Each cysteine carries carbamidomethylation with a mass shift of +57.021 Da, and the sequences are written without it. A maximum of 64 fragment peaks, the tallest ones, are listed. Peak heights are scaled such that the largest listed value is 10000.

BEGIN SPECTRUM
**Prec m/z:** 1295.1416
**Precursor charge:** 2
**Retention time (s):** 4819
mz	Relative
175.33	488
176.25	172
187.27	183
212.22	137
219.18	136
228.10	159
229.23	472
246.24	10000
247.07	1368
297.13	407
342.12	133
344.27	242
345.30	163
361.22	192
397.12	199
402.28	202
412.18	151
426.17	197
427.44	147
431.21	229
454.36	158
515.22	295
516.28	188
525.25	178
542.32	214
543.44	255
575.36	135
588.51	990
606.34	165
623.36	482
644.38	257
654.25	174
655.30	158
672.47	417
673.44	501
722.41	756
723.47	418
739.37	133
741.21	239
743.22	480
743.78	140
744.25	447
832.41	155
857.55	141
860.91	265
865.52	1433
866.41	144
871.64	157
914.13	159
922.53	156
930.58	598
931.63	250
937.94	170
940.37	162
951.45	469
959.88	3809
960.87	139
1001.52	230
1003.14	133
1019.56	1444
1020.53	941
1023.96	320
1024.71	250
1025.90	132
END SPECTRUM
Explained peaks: y1 +R at 175.33, y2 +A at 246.24, y6 at 722.41, y9 +PAE at 1019.56, y17++ at 959.88, b6 at 543.44, b7 +E at 672.47, y2-NH3 at 229.23, y3-NH3 at 344.27, y9-H2O at 1001.52, a5 at 402.28, a7 at 644.38, y6 M+1 at 723.47, y9 M+1 at 1020.53
Rank 1: AFGPGLEPTGCIVDRPAEFTIDAR (99%)
Modified residues: only the fixed ones
Precursor mass error: -0.3 ppm
Matched intensity: 58%
Backbone bonds with an ion: 6 of 23
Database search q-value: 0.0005
Protein match: Filamin-C (Flnc, Q8VHX6)
Species: Mus musculus

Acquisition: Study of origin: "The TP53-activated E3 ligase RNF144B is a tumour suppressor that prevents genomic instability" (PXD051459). Taxonomy: Mus musculus. Recorded for this sample: material: oncogene-expressing (E1A, HRas G12V) mouse embryonic fibroblasts; genotype: Rnf144b knockdown (shRNA); medium: DMEM with 10% FBS. Protease for the digest: trypsin. Setup: Orbitrap Eclipse, HCD. Expect fragment mass errors of up to 0.5 m/z.